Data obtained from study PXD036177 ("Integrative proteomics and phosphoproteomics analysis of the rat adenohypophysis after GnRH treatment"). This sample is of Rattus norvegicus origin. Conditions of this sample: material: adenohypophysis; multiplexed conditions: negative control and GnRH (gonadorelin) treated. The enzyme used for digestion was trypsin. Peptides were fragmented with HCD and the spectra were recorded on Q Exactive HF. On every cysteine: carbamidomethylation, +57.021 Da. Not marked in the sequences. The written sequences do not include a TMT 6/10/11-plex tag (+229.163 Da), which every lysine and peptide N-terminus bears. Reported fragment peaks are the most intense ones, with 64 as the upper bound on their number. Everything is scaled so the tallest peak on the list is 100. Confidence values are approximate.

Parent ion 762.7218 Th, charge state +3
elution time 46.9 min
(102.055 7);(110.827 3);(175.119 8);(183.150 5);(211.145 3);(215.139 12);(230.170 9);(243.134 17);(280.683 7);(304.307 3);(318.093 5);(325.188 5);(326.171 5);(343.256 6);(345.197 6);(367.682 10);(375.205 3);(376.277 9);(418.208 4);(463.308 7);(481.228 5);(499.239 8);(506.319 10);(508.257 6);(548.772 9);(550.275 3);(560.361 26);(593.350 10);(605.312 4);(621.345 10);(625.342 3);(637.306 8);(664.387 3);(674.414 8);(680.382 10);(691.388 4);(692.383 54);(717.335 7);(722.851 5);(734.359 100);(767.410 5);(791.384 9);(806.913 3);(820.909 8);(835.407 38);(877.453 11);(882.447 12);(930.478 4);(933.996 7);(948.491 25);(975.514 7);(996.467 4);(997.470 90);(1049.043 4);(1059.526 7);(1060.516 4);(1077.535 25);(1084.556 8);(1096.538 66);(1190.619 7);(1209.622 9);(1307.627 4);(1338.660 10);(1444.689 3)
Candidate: LYSSSDDVIELTPSNFNR
Est. probability: 99%
Explained intensity: 66%
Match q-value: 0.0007
Peptide ends: one end was not made by the enzyme
Ions assigned:
m/z 175.119: y1 +R
m/z 550.275: y4 +NFN
m/z 637.306: y5 +S
m/z 734.359: y6 +P
m/z 367.682: y6++
m/z 835.407: y7 +T
m/z 418.208: y7++
m/z 948.491: y8 +L
m/z 1077.535: y9 +E
m/z 1190.619: y10 +I
m/z 343.256: b1 +L
m/z 506.319: b2 +Y
m/z 593.350: b3 +S
m/z 680.382: b4 +S
m/z 767.410: b5 +S
m/z 882.447: b6 +D
m/z 997.470: b7 +D
m/z 1096.538: b8 +V
m/z 1209.622: b9 +I
m/z 1338.660: b10 +E
m/z 717.335: y6-NH3
m/z 930.478: y8-H2O
m/z 1059.526: y9-H2O
m/z 1060.516: y9-NH3
m/z 215.139: LT internal
m/z 243.134: IE internal
m/z 318.093: SDD internal
m/z 102.055: imm(E)
m/z 230.170: intact tag